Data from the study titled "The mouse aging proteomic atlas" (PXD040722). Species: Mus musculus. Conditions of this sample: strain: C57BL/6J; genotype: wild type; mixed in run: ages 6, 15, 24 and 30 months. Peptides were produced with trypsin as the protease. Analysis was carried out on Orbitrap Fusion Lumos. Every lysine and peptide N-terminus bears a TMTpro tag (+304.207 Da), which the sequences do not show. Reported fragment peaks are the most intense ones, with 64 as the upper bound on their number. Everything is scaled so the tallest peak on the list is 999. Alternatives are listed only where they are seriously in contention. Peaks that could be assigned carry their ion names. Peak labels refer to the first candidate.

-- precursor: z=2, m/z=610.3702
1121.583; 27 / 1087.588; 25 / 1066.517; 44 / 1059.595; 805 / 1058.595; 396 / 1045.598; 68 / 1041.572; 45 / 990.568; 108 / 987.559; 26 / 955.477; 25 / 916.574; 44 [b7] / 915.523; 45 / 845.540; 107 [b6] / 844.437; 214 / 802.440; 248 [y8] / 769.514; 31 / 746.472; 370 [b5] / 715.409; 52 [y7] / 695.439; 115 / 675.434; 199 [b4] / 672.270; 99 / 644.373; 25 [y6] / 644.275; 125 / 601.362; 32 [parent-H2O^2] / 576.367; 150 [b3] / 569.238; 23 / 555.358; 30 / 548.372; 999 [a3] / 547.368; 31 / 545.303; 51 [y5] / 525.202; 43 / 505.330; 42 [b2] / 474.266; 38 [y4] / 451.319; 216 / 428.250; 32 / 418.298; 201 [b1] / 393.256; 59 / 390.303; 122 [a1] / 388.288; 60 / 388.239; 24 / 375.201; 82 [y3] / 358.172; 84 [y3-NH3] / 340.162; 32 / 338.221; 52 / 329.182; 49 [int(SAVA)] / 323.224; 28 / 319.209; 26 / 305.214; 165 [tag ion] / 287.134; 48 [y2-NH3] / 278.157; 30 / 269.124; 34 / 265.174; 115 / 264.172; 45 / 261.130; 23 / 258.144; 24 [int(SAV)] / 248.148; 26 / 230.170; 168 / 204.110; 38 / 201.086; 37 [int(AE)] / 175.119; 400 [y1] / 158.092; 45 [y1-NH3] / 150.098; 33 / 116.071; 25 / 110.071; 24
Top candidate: ISAVAVAER, probability 99%
Chemical formula: C47[13C]7H95N13[15N]2O16 | Precursor error: +0.1 ppm | Bond coverage: 8 of 8 | From protein: ATP-dependent RNA helicase A (Dhx9, O70133) | Protein positions: 450-458 | Order not shown by the fragments: none